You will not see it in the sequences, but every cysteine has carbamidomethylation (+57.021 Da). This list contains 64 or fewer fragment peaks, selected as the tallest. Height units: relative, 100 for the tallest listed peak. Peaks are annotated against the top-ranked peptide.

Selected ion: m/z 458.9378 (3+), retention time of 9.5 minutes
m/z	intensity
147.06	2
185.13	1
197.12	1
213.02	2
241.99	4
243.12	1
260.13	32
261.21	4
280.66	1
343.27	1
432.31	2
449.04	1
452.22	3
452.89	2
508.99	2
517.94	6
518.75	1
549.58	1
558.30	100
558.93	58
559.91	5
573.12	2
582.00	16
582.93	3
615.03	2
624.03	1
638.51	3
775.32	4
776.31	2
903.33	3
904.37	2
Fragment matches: 213.02 b2; 241.99 y2-H2O; 260.13 y2; 452.89 parent-H2O^3; 517.94 y9^2; 558.30 b10^2; 582.00 y10^2; 615.03 b11^2; 638.51 y11^2
Candidate sequences:
* VLKPYVDKGDIK, very high
Molecular formula: C64H107N15O18; Calculated monoisotopic mass: 1373.7919 Da; Explained intensity: 62%; Backbone bonds with an ion: 5 of 11; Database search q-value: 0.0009; Protein match: D-xylose-binding periplasmic protein (xylF, A0A1C0XEN6); Neutral mass: 1373.792 Da; Order taken from the database: P4-D10

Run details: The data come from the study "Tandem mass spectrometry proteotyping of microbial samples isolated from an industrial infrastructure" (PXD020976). Microbial isolates from water of two industrial radionuclide storage pools were cultured and identified by tandem mass spectrometry proteotyping (phylopeptidomics). Each isolate proteome was analysed to determine its taxonomy, with no experimental comparison between conditions. The digesting enzyme was trypsin. Analysis was carried out on LTQ Orbitrap. MS2 resolution: low (0.5 m/z tolerance).